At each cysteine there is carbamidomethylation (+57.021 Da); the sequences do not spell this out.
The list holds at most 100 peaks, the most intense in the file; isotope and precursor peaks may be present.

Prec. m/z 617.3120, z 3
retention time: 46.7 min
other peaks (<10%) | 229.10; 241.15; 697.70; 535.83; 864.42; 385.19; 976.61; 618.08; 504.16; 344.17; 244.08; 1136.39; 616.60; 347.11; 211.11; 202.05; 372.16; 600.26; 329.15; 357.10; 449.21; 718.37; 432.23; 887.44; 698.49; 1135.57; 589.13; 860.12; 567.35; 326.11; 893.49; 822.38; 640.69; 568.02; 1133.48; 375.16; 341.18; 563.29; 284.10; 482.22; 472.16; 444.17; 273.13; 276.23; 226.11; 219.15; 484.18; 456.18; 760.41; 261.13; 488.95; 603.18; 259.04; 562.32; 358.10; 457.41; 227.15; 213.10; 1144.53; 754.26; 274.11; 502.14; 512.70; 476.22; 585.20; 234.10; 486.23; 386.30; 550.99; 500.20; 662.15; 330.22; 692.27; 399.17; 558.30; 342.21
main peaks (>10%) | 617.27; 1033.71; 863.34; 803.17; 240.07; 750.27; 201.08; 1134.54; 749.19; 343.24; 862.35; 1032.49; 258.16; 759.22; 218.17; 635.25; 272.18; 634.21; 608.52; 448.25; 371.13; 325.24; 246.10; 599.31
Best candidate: MNPLNFMDKPVSSIEK
Confidence: 0.99
PTMs: none
Chemical formula: C81H132N20O25S2
Mass error: +1.5 ppm
Intensity explained: 20%
Bond coverage: 9 of 15
Observed mass: 1848.914 Da
Cleavage: one end was not made by the enzyme
Residues whose order the peaks leave open: M1-N2, N5-F6, M7-D8, P10-V11, S13-I14, E15-K16
Interpreted peaks: a2 = 218.17; b2-NH3 = 229.10; b2 = 246.10; y2-H2O = 258.16; y2 = 276.23; b3-H2O = 325.24; b3 = 343.24; b4 = 456.18; y4 = 476.22; y14+++ = 535.83; y5 = 563.29; b11-H2O++ = 635.25; y12++ = 697.70; y7 = 759.22; y7 13C = 760.41; y14++ = 803.17; y8 = 887.44; y10 = 1133.48

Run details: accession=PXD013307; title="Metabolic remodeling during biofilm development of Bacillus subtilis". The sample was prepared from Bacillus subtilis subsp. subtilis NCIB 3610 = ATCC 6051 = DSM 10. Recorded for this sample: strain: NCIB 3610; material: pellicle biofilm cells; time: 32 h. Protein digestion was performed with trypsin. Method used for fragmentation: HCD. The fragment scans are low resolution (about ±0.5 m/z).